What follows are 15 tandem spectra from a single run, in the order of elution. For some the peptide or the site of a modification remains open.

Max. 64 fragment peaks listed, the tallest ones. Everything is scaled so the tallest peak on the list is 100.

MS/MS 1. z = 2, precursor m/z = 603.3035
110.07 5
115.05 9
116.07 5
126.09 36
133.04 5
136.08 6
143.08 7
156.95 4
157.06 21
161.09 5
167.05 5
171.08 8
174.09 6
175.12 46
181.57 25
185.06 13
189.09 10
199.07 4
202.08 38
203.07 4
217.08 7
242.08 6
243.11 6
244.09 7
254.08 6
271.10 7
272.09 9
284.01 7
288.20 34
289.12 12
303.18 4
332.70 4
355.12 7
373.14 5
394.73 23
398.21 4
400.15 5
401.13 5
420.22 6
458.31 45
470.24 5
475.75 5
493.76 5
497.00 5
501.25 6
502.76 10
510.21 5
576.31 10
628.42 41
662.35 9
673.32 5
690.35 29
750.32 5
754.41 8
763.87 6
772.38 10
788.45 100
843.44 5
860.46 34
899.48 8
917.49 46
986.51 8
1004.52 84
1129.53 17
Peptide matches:
- SNSEC(cam)K(ac)K(ac)LR - fairly confident
Bonds covered: 7 of 8 | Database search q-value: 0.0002 | Protein: Protein MLP1 (MLP1, Q02455) | Protein positions: 165-173
Interpreted peaks: 126.09 immonium K(ac)-17 | 133.04 immonium C(cam) | 174.09 a2 | 175.12 y1 | 185.06 b2-17 | 189.09 SE-28 internal | 199.07 SE-18 internal | 202.08 b2 | 217.08 SE internal | 271.10 b3-18 | 272.09 b3-17 | 288.20 y2 | 289.12 b3 | 394.73 y5(2+) | 400.15 b4-18 | 401.13 b4-17 | 458.31 y3 | 493.76 y7-18(2+) | 501.25 C(cam)K(ac)K(ac) internal | 502.76 y7(2+) | 628.42 y4 | 788.45 y5 | 899.48 y6-18 | 917.49 y6 | 986.51 y7-18 | 1004.52 y7

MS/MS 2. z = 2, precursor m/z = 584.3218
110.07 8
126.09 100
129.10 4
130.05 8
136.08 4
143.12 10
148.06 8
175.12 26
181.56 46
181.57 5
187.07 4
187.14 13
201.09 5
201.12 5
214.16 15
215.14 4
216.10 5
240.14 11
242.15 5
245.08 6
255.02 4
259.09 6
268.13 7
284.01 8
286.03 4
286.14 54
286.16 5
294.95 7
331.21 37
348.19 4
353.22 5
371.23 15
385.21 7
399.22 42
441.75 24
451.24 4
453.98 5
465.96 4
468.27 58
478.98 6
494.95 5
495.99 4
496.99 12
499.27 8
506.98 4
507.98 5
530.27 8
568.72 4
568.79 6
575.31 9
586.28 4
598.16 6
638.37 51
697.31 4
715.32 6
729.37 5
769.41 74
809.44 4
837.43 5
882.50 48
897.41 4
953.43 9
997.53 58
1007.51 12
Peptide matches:
- K(ac)DIMK(ac)HGVR - fairly confident
Bonds covered: 7 of 8 | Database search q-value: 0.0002 | Protein: Ribonucleoside-diphosphate reductase large chain 1 (RNR1, P21524) | Protein positions: 590-598
Interpreted peaks: 110.07 immonium H | 126.09 immonium K(ac)-17 | 143.12 a1 | 175.12 y1 | 268.13 b2-18 | 286.14 b2 | 331.21 y3 | 371.23 a3 | 385.21 y6(2+) | 399.22 b3 | 441.75 y7(2+) | 451.24 y4-17 | 468.27 y4 | 499.27 y8(2+) | 530.27 b4 | 575.31 prec-18(2+) | 638.37 y5 | 769.41 y6 | 809.44 a6 | 837.43 b6 | 882.50 y7 | 997.53 y8

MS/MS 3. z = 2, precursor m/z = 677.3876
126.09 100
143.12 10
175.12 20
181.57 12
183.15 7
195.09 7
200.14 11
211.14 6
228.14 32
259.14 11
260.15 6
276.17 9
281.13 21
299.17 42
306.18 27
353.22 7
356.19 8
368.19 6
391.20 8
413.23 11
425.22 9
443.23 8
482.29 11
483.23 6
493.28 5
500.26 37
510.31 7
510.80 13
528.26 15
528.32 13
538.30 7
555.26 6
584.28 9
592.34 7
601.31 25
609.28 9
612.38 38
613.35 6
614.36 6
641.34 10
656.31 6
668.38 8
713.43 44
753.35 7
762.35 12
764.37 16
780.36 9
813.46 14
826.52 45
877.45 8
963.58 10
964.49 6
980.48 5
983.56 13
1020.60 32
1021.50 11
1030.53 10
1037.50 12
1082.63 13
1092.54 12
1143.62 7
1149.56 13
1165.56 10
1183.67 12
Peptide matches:
- K(ac)YGHLTPK(ac)VAR - fairly confident
Bonds covered: 7 of 10 | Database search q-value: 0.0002 | Protein: CTP-dependent diacylglycerol kinase 1 (DGK1, Q12382) | Protein positions: 186-196
Interpreted peaks: 126.09 immonium K(ac)-17 | 143.12 a1 | 175.12 y1 | 306.18 a2 | 391.20 b3 | 482.29 y8(2+) | 500.26 a4 | 510.80 y9(2+) | 528.26 b4 | 592.34 y10(2+) | 612.38 y5 | 613.35 a5 | 641.34 b5 | 668.38 prec-18(2+) | 713.43 y6 | 826.52 y7 | 963.58 y8 | 1020.60 y9 | 1183.67 y10

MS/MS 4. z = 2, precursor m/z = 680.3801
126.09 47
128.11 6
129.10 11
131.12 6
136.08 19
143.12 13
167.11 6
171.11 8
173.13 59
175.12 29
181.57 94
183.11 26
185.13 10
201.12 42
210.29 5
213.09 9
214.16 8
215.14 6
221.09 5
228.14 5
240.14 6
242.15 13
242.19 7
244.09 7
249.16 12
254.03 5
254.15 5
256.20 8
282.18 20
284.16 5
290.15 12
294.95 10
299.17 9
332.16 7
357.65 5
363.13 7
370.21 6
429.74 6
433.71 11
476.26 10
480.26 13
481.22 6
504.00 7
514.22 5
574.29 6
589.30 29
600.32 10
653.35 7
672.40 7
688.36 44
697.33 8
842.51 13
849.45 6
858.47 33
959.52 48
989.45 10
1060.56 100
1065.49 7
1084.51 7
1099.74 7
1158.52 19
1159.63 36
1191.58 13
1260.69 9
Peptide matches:
- VTVTTK(ac)VK(ac)EDR - fairly confident
Bonds covered: 9 of 10 | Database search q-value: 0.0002 | Protein: DNA mismatch repair protein MLH1 (MLH1, P38920) | Protein positions: 110-120
Interpreted peaks: 126.09 immonium K(ac)-17 | 143.12 immonium K(ac) | 173.13 a2 | 175.12 y1 | 183.11 b2-18 | 201.12 b2 | 282.18 b3-18 | 290.15 y2 | 429.74 y6(2+) | 480.26 y7(2+) | 589.30 y4 | 688.36 y5 | 858.47 y6 | 959.52 y7 | 1060.56 y8 | 1159.63 y9 | 1260.69 y10

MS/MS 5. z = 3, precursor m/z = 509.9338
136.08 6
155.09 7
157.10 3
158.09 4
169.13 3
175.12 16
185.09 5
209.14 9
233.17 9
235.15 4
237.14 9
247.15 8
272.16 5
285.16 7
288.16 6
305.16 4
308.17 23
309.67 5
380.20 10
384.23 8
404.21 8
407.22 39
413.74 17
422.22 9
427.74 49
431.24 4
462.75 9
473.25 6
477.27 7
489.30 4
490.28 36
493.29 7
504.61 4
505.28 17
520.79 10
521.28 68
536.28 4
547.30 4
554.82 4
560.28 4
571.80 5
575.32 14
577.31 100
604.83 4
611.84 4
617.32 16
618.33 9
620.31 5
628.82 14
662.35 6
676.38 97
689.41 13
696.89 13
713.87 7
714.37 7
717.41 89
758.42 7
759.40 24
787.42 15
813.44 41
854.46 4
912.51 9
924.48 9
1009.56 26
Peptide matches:
- TK(ac)NAFHK(ac)WQQR - tentative
Interpreted peaks: 158.09 y1-17 | 175.12 y1 | 185.09 b3-17(2+) | 272.16 b2 | 431.24 y3 | 462.75 y6(2+) | 536.28 y7(2+) | 571.80 y8(2+) | 617.32 y4 | 620.31 y9-17(2+) | 628.82 y9(2+) | 713.87 y10(2+) | 714.37 y10(2+) M+1 | 787.42 y5 | 924.48 y6

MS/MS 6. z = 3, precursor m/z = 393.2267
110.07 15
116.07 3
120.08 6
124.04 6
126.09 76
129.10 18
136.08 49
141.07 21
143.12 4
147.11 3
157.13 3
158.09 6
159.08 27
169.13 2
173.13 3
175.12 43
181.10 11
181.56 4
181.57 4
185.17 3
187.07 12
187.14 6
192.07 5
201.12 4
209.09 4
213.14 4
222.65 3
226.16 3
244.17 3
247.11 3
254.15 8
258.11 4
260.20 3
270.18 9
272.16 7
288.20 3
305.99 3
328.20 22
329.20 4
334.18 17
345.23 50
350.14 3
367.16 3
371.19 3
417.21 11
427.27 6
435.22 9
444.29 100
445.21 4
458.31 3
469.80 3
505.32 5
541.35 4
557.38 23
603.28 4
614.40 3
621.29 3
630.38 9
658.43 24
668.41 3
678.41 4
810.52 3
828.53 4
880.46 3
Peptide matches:
- GEYK(ac)TIVK(ac)R - fairly confident
Bonds covered: 7 of 8 | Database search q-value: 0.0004 | Protein: Ceramide synthase subunit LIP1 (LIP1, Q03579) | Protein positions: 79-87
Interpreted peaks: 126.09 immonium K(ac)-17 | 136.08 immonium Y | 143.12 immonium K(ac) | 158.09 y1-17 | 159.08 a2 | 175.12 y1 | 187.07 b2 | 222.65 y3(2+) | 244.17 K(ac)T-28 internal | 254.15 K(ac)T-18 internal | 270.18 VK(ac) internal | 272.16 K(ac)T internal | 328.20 y2-17 | 334.18 YK(ac) internal | 345.23 y2 | 350.14 b3 | 417.21 YK(ac)T-18 internal | 427.27 y3-17 | 435.22 YK(ac)T internal | 444.29 y3 | 557.38 y4 | 603.28 b5-18 | 621.29 b5 | 658.43 y5 | 810.52 y6-18 | 828.53 y6

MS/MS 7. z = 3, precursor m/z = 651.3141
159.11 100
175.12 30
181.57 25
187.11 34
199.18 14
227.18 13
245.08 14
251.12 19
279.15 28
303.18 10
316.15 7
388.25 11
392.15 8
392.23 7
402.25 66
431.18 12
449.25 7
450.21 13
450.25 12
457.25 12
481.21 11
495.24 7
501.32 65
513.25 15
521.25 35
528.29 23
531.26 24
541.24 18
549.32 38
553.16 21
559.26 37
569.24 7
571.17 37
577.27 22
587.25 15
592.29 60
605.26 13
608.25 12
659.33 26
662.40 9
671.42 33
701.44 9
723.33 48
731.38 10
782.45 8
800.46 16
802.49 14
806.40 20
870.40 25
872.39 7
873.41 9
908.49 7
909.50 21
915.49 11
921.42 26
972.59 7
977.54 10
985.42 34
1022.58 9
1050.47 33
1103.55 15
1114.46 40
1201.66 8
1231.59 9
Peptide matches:
- MFNNTIDSNDEK(ac)VGK(ac)R - fairly confident
Bonds covered: 8 of 15 | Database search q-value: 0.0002 | Protein: tRNA (adenine(58)-N(1))-methyltransferase catalytic subunit TRM61 (GCD14, P46959) | Protein positions: 295-310
Interpreted peaks: 175.12 y1 | 251.12 a2 | 316.15 IDS internal | 402.25 y3 | 501.32 y4 | 608.25 b5 | 671.42 y5 | 782.45 y6-18 | 800.46 y6 | 915.49 y7 | 1231.59 y10

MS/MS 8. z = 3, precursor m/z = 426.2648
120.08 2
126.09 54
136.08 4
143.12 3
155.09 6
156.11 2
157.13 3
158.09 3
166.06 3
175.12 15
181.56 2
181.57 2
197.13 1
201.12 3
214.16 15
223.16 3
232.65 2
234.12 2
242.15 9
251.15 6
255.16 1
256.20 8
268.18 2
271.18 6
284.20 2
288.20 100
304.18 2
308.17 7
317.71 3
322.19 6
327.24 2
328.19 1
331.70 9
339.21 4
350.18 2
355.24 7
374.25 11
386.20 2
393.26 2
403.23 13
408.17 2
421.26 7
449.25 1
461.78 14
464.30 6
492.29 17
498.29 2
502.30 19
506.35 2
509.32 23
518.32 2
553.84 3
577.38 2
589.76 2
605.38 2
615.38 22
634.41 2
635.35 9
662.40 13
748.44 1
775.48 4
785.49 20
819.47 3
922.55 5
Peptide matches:
- K(ac)AIHK(ac)IVDIR - fairly confident
Bonds covered: 9 of 9 | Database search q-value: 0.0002 | Protein: Heat shock protein 104 (HSP104, P31539) | Protein positions: 778-787
Interpreted peaks: 126.09 immonium K(ac)-17 | 143.12 a1 | 158.09 y1-17 | 175.12 y1 | 214.16 a2 | 223.16 IH-28 internal | 242.15 b2 | 251.15 IH internal | 256.20 K(ac)I-28 internal | 271.18 y2-17 | 284.20 K(ac)I internal | 288.20 y2 | 308.17 HK(ac) internal | 322.19 AIH internal | 327.24 a3 | 328.19 IVD internal | 331.70 b5(2+) | 355.24 b3 | 386.20 y3-17 | 403.23 y3 | 421.26 IHK(ac) internal | 461.78 y7(2+) | 464.30 a4 | 492.29 b4 | 498.29 K(ac)IVD internal | 502.30 y4 | 509.32 y8-18(2+) | 518.32 y8(2+) | 553.84 y9(2+) | 615.38 y5 | 634.41 a5 | 662.40 b5 | 775.48 b6 | 785.49 y6 | 922.55 y7

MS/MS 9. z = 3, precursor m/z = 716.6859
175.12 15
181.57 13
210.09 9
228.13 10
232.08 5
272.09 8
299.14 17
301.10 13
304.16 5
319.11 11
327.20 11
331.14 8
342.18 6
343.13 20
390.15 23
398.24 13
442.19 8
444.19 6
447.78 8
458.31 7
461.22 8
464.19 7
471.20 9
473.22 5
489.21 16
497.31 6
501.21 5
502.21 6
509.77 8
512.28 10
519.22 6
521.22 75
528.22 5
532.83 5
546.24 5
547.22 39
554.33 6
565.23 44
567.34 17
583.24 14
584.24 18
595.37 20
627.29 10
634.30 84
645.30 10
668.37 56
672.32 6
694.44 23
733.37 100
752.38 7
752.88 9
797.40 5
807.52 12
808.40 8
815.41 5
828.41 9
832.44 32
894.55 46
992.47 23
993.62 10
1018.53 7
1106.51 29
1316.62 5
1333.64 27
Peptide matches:
- GTC(cam)AVGVK(ac)GK(ac)NC(cam)VVLGC(cam)ER - fairly confident
Bonds covered: 15 of 18 | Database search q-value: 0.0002 | Protein: Proteasome subunit alpha type-4 (PRE6, P40303) | Protein positions: 30-48
Interpreted peaks: 175.12 y1 | 228.13 K(ac)G internal | 232.08 C(cam)A internal | 301.10 b3-18 | 304.16 y2 | 319.11 b3 | 327.20 GVK(ac) internal | 331.14 C(cam)AV internal | 342.18 GK(ac)N internal | 390.15 b4 | 398.24 K(ac)GK(ac) internal | 461.22 a5 | 464.19 y3 | 471.20 b5-18 | 473.22 NC(cam)VV internal | 489.21 b5 | 497.31 VK(ac)GK(ac) internal | 502.21 GK(ac)NC(cam) internal | 512.28 K(ac)GK(ac)N internal | 521.22 y4 | 528.22 b6-18 | 546.24 b6 | 627.29 b7-18 | 634.30 y5 | 645.30 b7 | 733.37 y6 | 752.38 y12(2+) | 752.88 y12(2+) M+1 | 797.40 b8-18 | 815.41 b8 | 832.44 y7 | 992.47 y8 | 1106.51 y9 | 1316.62 b12 | 1333.64 y11

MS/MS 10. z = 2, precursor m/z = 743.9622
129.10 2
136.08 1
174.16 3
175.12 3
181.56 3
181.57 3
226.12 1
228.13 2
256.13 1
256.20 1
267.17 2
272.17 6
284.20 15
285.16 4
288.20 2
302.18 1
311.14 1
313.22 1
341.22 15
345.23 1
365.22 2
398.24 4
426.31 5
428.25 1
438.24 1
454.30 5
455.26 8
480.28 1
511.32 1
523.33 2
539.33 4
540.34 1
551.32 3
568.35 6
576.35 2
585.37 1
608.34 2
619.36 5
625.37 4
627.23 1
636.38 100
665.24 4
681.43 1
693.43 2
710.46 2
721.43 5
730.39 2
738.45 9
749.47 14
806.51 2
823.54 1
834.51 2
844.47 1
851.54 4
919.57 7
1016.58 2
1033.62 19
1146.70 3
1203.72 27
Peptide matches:
- IK(ac)GINK(ac)IPPK(ac)PR - fairly confident
Bonds covered: 10 of 11 | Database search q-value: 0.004
Interpreted peaks: 175.12 y1 | 228.13 K(ac)G internal | 256.20 a2 | 267.17 b2-17 | 272.17 y2 | 284.20 b2 | 285.16 NK(ac) internal | 313.22 a3 | 341.22 b3 | 365.22 PPK(ac) internal | 398.24 INK(ac) internal | 426.31 a4 | 454.30 b4 | 455.26 K(ac)GIN internal | 511.32 INK(ac)I internal | 523.33 b9(2+) | 539.33 y4 | 551.32 b5-17 | 568.35 b5 | 619.36 y5-17 | 636.38 y5 | 710.46 a6 | 721.43 b6-17 | 738.45 b6 | 749.47 y6 | 823.54 a7 | 834.51 b7-17 | 851.54 b7 | 919.57 y7 | 1033.62 y8 | 1146.70 y9 | 1203.72 y10

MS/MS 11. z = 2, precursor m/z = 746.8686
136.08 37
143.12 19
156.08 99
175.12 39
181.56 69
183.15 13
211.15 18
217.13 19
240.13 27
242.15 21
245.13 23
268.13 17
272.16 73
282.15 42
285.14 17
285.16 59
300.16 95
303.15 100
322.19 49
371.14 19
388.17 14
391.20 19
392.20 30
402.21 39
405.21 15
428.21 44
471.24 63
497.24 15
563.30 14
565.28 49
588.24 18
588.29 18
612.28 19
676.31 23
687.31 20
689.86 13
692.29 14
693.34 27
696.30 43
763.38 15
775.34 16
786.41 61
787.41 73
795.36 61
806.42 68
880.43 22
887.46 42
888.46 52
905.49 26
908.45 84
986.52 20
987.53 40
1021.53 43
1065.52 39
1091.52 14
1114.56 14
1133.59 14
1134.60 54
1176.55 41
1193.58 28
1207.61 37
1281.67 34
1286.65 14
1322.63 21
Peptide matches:
- K(ac)EQC(cam)VLQYVFH - confident
Bonds covered: 10 of 10 | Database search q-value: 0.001 | Protein: DNA-directed RNA polymerase I subunit RPA190 (RPA190, P10964) | Protein positions: 330-340
Interpreted peaks: 136.08 immonium Y | 143.12 a1 | 156.08 y1 | 242.15 LQ internal | 272.16 a2 | 282.15 b2-18 | 285.14 y2-18 | 300.16 b2 | 303.15 y2 | 388.17 QC(cam)V internal | 391.20 QYV internal | 402.21 y3 | 405.21 LQY internal | 428.21 b3 | 565.28 y4 | 588.24 b4 | 676.31 y5-17 | 687.31 b5 | 693.34 y5 | 806.42 y6 | 888.46 y7-17 | 905.49 y7 | 1065.52 y8 | 1091.52 b8 | 1176.55 y9-17 | 1193.58 y9 | 1322.63 y10

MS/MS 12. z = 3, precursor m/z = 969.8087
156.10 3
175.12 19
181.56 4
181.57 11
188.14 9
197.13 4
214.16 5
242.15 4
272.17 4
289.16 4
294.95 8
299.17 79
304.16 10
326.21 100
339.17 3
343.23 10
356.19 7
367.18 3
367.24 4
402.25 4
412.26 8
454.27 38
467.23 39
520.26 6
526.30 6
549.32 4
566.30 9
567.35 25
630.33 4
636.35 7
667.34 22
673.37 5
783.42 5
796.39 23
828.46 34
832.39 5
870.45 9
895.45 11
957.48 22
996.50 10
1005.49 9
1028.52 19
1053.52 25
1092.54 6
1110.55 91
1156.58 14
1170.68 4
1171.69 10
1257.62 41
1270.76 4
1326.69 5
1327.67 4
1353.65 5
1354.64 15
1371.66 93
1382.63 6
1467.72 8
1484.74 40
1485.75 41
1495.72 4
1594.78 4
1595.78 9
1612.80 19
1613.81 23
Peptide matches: unidentified

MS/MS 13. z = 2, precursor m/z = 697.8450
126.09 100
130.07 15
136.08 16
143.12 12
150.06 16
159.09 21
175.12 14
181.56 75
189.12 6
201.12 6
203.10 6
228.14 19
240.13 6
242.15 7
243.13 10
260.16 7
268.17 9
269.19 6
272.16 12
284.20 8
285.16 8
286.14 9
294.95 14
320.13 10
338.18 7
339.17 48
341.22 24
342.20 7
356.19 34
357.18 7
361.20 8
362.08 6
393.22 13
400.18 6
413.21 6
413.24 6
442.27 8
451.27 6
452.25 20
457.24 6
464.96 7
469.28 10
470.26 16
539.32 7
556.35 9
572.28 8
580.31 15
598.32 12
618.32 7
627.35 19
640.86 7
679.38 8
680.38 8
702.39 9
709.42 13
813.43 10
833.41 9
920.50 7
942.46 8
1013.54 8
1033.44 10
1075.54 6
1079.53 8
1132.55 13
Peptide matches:
- TK(ac)GQK(ac)WFDGLM - doubtful
Interpreted peaks: 126.09 immonium K(ac)-17 | 143.12 immonium K(ac) | 150.06 y1 | 159.09 immonium W | 272.16 b2 | 457.24 b4 | 627.35 b5 | 813.43 b6 | 1132.55 b9

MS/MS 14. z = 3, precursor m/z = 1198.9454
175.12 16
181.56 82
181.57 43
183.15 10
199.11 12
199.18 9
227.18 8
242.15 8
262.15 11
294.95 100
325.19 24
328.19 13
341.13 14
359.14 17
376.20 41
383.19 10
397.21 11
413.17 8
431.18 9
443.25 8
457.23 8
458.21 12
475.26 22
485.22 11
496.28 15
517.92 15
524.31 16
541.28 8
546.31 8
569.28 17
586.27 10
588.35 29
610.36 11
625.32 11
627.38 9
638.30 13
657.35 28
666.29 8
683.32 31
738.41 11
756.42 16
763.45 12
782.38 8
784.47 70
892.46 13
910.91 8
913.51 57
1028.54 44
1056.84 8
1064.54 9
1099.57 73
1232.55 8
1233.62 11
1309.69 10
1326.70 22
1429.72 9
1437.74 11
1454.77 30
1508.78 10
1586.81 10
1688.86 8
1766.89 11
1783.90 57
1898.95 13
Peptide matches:
- LLESVDVLC(cam)VPTC(cam)PLNPTMQQVADEPVLVNSR with an M+1 precursor - confident
Bonds covered: 17 of 31 | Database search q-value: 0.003 | Protein: Urea amidolyase (DUR1,2, P32528) | Protein positions: 374-405
Interpreted peaks: 175.12 y1 | 199.11 PT internal | 199.18 a2 | 227.18 b2 | 262.15 y2 | 325.19 PLN internal | 328.19 DVL internal | 341.13 PTC(cam)-18 internal | 359.14 PTC(cam) internal | 376.20 y3 | 413.17 ADEP internal | 431.18 ESVD internal | 443.25 b4 | 458.21 C(cam)VPT internal | 475.26 y4 | 485.22 C(cam)PLN internal | 524.31 b5-18 | 569.28 PTC(cam)PL internal | 586.27 PTMQQ internal | 588.35 y5 | 610.36 PVLVNS internal | 657.35 b6 | 683.32 PTC(cam)PLN internal | 738.41 b7-18 | 756.42 b7 | 784.47 y7 | 892.46 y16(2+) | 913.51 y8 | 1028.54 y9 | 1099.57 y10 | 1233.62 y22(2+) | 1309.69 y12-17 | 1326.70 b12 | 1437.74 y13-17 | 1454.77 y13 | 1766.89 y16-17 | 1783.90 y16

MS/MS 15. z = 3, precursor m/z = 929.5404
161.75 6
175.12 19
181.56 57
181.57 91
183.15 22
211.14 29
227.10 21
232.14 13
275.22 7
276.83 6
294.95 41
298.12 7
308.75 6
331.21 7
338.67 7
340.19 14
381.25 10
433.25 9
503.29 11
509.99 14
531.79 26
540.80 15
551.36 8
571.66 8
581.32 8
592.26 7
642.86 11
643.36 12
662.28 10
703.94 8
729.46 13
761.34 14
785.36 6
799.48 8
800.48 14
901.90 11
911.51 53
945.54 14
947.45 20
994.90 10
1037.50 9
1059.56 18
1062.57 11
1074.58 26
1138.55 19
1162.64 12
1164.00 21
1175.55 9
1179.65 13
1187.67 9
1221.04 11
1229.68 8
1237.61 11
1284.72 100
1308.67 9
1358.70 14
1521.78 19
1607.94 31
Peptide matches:
- K(ac)PIK(ac)WQNTVPLLPIETDILSQLR - fairly confident
Bonds covered: 12 of 22 | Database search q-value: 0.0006 | Protein: ATP-dependent RNA helicase MAK5 (MAK5, P38112) | Protein positions: 617-639
Interpreted peaks: 175.12 y1 | 340.19 PIE internal | 381.25 b3 | 433.25 b6(2+) | 503.29 y4 | 531.79 b8-18(2+) | 540.80 b8(2+) | 551.36 b4 | 581.32 b9-18(2+) | 642.86 y11(2+) | 643.36 y11(2+) M+1 | 729.46 y6 | 945.54 y8 | 1062.57 b8-18 | 1074.58 y9 | 1179.65 b9 | 1187.67 y10 | 1284.72 y11 | 1607.94 y14

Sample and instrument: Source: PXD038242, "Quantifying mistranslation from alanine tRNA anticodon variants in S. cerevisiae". The biological source of the sample is Saccharomyces cerevisiae. Proteins were proteolysed with trypsin. Instrument: Orbitrap Eclipse (fragmentation by HCD).